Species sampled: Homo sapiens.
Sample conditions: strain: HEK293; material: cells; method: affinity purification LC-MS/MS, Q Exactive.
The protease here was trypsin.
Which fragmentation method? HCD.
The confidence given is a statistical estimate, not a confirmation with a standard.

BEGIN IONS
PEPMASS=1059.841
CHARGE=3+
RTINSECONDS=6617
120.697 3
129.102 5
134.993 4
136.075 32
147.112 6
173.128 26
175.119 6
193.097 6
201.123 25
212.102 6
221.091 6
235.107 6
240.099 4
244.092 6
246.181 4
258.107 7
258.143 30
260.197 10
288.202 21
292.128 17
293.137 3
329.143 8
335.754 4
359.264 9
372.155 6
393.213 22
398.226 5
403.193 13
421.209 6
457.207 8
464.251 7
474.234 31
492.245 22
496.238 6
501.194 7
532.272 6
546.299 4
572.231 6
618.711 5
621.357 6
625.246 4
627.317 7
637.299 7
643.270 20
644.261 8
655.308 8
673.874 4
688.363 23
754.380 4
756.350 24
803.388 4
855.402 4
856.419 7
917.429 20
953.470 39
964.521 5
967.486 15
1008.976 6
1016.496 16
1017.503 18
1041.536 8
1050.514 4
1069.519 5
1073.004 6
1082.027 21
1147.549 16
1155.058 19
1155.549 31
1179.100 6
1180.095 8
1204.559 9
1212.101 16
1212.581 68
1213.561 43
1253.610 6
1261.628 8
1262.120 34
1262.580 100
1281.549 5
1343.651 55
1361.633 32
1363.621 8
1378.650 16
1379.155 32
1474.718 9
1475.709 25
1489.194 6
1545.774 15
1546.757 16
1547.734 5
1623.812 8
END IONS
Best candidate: SLGYAYVNFQ[Deamidated]QPADAERALDTMNFDVIK (80%); or SLGYAYVN[Deamidated]FQQPADAERALDTMNFDVIK (10%); or SLGYAYVNFQQ[Deamidated]PADAERALDTMNFDVIK (5%)
The fragments leave the site open.
What each peak is (first sequence):
1212.58  y(21)++
1343.65  y(23)++
1213.56  b(22)-NH3++
953.47  y(17)++
1262.12  y(22)++
136.08  imm. Y
1379.16  y(24)++
1155.55  y(20)++
474.23  b(5)-H2O+
258.14  b(3)+
173.13  a(2)+
201.12  b(2)+
492.25  b(5)+
393.21  a(4)+
1082.03  y(19)++
1017.50  y(18)++
292.13  internal-GYA
1147.55  b(21)-H2O++
967.49  y(8)+
1545.77  y(27)++
403.19  b(4)-H2O+
260.20  y(2)+
359.26  y(3)+
655.31  b(6)+
637.30  b(6)-H2O+
464.25  a(5)+
258.11  internal-Q[Deamidated]Q
627.32  a(6)+
1489.19  y(26)++
235.11  internal-YA
147.11  y(1)+
221.09  internal-GY
193.10  internal-GY-CO
421.21  b(4)+
1008.98  y(18)-NH3++
621.36  y(5)+
1253.61  y(22)-NH3++
1073.00  y(19)-H2O++
129.10  y(1)-H2O+
803.39  y(14)-NH3++
754.38  b(7)+